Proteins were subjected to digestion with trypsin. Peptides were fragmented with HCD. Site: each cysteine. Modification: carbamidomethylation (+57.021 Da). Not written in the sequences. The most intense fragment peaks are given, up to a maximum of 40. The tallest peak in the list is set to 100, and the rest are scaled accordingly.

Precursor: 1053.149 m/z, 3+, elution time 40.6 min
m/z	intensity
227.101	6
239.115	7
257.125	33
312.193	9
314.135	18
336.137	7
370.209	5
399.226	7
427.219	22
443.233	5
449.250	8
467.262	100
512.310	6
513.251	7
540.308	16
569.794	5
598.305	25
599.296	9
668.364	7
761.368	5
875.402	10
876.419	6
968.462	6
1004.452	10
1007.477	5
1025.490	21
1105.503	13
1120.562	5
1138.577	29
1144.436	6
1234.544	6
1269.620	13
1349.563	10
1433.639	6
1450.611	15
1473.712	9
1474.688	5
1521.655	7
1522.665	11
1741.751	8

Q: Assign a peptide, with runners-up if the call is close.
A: SPELIGAGDQGIMFGYATDETENYMPLTH
Confidence in the match: secure
Other candidates: -

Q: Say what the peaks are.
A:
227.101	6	internal-PE
239.115	7	y_2-H2O
257.125	33	y_2
312.193	9	internal-PLT
314.135	18	b_3
336.137	7	internal-MFG
370.209	5	y_3
399.226	7	a_4
427.219	22	b_4
443.233	5	internal-MPLT
449.250	8	y_4-H2O
467.262	100	y_4
512.310	6	a_5
513.251	7	?
540.308	16	b_5
569.794	5	?
598.305	25	y_5
599.296	9	?
668.364	7	b_7
761.368	5	y_6
875.402	10	y_7
876.419	6	?
968.462	6	b_10
1004.452	10	y_8
1007.477	5	b_11-H2O
1025.490	21	b_11
1105.503	13	y_9
1120.562	5	b_12-H2O
1138.577	29	b_12
1144.436	6	?
1234.544	6	y_10
1269.620	13	b_13
1349.563	10	y_11
1433.639	6	?
1450.611	15	y_12
1473.712	9	b_15
1474.688	5	?
1521.655	7	y_13
1522.665	11	y_13 isotope
1741.751	8	y_15

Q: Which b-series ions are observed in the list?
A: b3, b4, b5, b7, b10, b11, b12, b13 and b15.

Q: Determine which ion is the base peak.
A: The annotation at m/z 467.262 is y_4, which stands for the last 4 residues (PLTH), charge 1+.